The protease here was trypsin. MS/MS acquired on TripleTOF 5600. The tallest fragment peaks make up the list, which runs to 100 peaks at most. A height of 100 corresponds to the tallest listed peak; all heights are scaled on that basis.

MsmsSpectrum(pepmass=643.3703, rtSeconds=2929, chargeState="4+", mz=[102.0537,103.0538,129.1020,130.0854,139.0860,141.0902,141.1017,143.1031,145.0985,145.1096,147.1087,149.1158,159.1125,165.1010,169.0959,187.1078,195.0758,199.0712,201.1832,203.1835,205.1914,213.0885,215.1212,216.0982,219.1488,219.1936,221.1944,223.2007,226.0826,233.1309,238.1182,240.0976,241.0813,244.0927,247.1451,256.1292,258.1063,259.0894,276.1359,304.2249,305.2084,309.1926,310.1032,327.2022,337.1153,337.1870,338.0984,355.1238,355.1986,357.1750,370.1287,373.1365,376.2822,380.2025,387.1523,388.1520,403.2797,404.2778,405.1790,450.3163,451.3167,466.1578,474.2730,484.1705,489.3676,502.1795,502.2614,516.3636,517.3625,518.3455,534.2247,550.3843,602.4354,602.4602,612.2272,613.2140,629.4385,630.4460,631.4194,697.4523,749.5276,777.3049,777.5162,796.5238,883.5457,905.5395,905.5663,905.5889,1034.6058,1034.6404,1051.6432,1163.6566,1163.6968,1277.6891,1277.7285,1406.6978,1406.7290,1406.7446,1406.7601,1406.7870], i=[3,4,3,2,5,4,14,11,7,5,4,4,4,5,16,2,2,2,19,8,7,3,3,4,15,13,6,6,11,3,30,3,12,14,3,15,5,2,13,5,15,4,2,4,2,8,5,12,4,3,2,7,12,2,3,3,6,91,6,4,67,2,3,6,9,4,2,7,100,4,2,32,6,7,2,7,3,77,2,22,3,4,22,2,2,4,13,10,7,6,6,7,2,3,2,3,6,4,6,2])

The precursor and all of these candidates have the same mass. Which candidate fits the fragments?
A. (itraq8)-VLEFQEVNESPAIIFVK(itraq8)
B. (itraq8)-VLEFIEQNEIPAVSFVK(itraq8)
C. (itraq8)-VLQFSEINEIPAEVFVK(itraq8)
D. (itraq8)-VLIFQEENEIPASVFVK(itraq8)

Result: D, (itraq8)-VLIFQEENEIPASVFVK(itraq8). Count of matched b and y ions: 5 for A, 10 for B, 6 for C and 15 for D.

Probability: 0.99
Explained peaks: 451.3167 y1 +K(itraq8); 550.3843 y2 +V; 697.4523 y3 +F; 796.5238 y4 +V; 883.5457 y5 +S; 1051.6432 y7 +PA; 404.2778 b1 +(itraq8)-V; 517.3625 b2 +L; 630.4460 b3 +I; 777.5162 b4 +F; 905.5663 b5 +Q; 1034.6058 b6 +E; 1163.6566 b7 +E; 1277.6891 b8 +N; 1406.7446 b9 +E; 376.2822 a1; 489.3676 a2; 602.4602 a3; 141.1017 PA-CO internal; 159.1125 SV-CO internal; 169.0959 PA internal; 187.1078 SV internal; 216.0982 EN-CO internal; 219.1488 VF-CO internal; 226.0826 EN-H2O internal; 238.1182 PAS-H2O internal; 240.0976 QE-H2O internal; 241.0813 EE-H2O internal; 244.0927 EN internal; 247.1451 VF internal; 256.1292 PAS internal; 258.1063 QE internal; 259.0894 EE internal; 355.1238 EEN-H2O internal; 355.1986 PASV internal; 357.1750 NEI internal; 373.1365 EEN internal; 387.1523 QEE internal; 502.1795 EENE internal; 502.2614 PASVF internal; 102.0537 imm E